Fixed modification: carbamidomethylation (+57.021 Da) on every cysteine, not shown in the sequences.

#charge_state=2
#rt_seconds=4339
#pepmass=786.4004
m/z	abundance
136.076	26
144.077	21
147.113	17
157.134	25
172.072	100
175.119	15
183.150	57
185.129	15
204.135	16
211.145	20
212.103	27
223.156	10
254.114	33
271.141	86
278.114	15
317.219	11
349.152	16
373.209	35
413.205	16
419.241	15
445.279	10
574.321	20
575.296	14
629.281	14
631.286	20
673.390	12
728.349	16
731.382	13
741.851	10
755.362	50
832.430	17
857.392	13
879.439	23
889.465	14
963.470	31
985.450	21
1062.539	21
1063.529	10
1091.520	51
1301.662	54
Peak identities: 147.113 y1 +K, 204.135 y2 +G, 317.219 y3 +I, 445.279 y4 +Q, 574.321 y5 +E, 673.390 y6 +V, 889.465 y8 +SE, 1091.520 y10 +SD, 1301.662 y12 +PI, 172.072 b2 +NG, 271.141 b3 +V, 254.114 b3-NH3, 144.077 a2, 183.150 internal PI-CO, 211.145 internal PI, 413.205 internal PISD, 629.281 internal PISDSE
Rank 1: NGVPISDSEVEQIGK
Confidence: 99%
Other contenders: none
PTMs: none; Chemical formula: C66H110N18O26; Share of listed intensity explained: 55%; Bonds covered: 10 of 14; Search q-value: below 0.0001; Protein match: Outer membrane autotransporter barrel domain protein (HMPREF0397_0489, D5RBA4); Position in protein: 3296-3310; Species: Fusobacterium nucleatum; Precursor neutral mass: 1570.786 Da; Order not shown by the fragments: N1-G2, P4-I5, S6-D7, S8-E9

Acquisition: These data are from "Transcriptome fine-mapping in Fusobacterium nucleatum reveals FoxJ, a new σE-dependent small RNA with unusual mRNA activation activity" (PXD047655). The specimen is from Fusobacterium nucleatum subsp. nucleatum ATCC 23726. Recorded for this sample: strain: ATCC 23726; material: cells; genome: NZ_CP028109.1. The protease used was trypsin. Tandem mass spectra were obtained on Orbitrap Fusion by means of HCD fragmentation.